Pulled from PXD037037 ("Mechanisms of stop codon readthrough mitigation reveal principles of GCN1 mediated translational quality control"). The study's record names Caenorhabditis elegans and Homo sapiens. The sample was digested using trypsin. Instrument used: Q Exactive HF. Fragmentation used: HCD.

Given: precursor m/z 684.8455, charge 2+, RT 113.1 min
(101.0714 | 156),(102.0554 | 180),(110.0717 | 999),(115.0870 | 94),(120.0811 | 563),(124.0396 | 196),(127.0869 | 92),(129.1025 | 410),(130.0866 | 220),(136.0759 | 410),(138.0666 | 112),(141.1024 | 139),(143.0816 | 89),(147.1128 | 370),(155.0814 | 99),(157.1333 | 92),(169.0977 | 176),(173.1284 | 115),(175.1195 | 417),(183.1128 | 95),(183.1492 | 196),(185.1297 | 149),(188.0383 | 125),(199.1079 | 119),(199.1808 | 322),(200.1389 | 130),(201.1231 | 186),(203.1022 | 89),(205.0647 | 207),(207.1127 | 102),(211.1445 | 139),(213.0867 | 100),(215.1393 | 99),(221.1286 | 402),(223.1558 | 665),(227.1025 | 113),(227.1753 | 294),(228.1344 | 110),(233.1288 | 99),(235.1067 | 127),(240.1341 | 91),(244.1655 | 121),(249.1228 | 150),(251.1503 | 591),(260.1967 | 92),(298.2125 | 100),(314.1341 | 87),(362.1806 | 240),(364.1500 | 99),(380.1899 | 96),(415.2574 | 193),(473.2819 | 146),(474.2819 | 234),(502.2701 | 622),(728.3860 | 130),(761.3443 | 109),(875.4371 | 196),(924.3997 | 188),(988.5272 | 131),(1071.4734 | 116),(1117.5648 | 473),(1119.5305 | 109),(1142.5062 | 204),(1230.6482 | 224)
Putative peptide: LLAFYEDDNIR
Estimated probability: 99%
Elemental formula: C62H93N15O20 | Monoisotopic mass: 1367.6721 Da | Precursor mass error: +3.2 ppm | Share of listed intensity explained: 21% | Backbone bonds with an ion: 5 of 10 | Order not fixed by the main ion series: E6-I10
Marked peaks:
- immonium E, 102.0554
- immonium F, 120.0811
- immonium Y, 136.0759
- y1, 175.1195
- a2, 199.1808
- b2, 227.1753
- b3, 298.2125
- y6, 761.3443
- y7, 924.3997
- y8, 1071.4734
- y9, 1142.5062
Probable co-eluting peptide: HLEITNWLGER (2+), giving b2 251.1503, b3 380.1899, y7 875.4371, y8 988.5272, y9 1117.5648, y10 1230.6482